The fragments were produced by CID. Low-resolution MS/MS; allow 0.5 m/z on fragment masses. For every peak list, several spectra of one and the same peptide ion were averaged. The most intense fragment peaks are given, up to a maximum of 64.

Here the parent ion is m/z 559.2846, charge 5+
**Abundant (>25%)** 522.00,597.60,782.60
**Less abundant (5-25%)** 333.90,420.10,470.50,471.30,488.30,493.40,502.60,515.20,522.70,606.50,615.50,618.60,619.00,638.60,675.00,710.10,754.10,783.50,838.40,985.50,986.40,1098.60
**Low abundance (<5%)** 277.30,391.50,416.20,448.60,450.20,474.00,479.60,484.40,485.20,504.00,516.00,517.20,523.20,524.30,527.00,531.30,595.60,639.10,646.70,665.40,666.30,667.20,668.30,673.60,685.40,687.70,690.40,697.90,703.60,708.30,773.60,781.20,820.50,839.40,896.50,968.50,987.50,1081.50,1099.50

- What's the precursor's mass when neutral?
  By the relation M = (m/z − 1.00728) × 5, M is 2791.387 Da.

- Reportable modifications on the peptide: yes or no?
  No, none to report.

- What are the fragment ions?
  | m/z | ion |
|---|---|
| 333.90 | y6++ |
| 416.20 | y4+ |
| 502.60 | b9++ |
| 522.00 | y15+++ |
| 597.60 | y17+++ |
| 618.60 | y11++ |
| 685.40 | b6+ |
| 782.60 | y15++ |
| 838.40 | b8-H2O+ |
| 896.50 | y8+ |
| 985.50 | b9-H2O+ |

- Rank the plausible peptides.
  1. ELSHFANGFLIGSALMAHDDLHAAVR (prob. 99%)

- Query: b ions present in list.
  b6 and b9.

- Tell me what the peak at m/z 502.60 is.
  m/z 502.60 = b9++; the first 9 residues (ELSHFANGF), charge 2+.

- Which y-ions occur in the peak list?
  y4, y6, y8, y11, y15 and y17.